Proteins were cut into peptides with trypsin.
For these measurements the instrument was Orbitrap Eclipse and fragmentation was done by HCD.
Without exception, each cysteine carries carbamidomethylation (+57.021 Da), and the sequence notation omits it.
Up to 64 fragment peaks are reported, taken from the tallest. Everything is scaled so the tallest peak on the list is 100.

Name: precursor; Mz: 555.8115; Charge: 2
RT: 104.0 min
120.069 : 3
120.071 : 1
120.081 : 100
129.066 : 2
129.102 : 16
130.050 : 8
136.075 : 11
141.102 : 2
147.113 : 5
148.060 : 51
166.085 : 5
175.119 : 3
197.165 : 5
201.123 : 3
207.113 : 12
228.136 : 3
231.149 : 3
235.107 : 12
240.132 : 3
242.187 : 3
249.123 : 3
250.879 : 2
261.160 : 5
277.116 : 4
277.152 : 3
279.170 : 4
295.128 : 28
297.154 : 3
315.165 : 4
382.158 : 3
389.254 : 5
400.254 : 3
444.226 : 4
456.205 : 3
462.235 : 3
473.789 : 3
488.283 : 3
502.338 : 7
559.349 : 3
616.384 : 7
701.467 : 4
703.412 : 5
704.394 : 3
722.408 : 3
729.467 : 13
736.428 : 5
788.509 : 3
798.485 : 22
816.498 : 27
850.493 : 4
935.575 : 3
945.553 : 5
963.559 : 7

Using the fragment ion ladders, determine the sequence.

With a charge of 2+, the precursor at m/z 555.8115 amounts to 1109.608 Da as a neutral molecule.

The y series is read from the C-terminus and starts from water plus a proton (19.018):
y1 148.060: +129.042 = E
y2 295.128: +147.068 = F
y3 382.158: +87.030 = S
Taking the last y ion from MH+ leaves 728.46 = an unread stretch

The b ladder begins at 1.007 (a proton) and is read from the N-terminus:
b2 242.187: +241.180 = a gap consistent with K + L/I
b3 389.254: +147.067 = F
b4 502.338: +113.084 = L/I
b5 559.349: +57.011 = G
b6 616.384: +57.035 = G
b7 729.467: +113.083 = L/I
b8 816.498: +87.031 = S
b9 963.559: +147.061 = F
The whole peptide (MH+ - H2O) lies 129.05 above the last b ion, matching E

From these steps alone: {241.180}FLGGLSFE. L is written for L/I.

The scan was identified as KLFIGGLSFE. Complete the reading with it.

241.180 Da is KL, whose residues add up to 241.179.
The whole peptide comes to 1109.612 Da, against 1109.608 measured.

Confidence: 0.99
What each peak is: {"148.060": "y1", "295.128": "y2", "382.158": "y3", "242.187": "b2", "389.254": "b3", "502.338": "b4", "559.349": "b5", "616.384": "b6", "729.467": "b7", "816.498": "b8", "963.559": "b9", "130.050": "y1-18", "277.116": "y2-18", "798.485": "b8-18", "945.553": "b9-18", "701.467": "a7", "935.575": "a9", "201.123": "internal LS", "207.113": "internal SF-28", "228.136": "internal IGG", "235.107": "internal SF", "261.160": "internal LF", "315.165": "internal GGLS", "120.081": "immonium F"}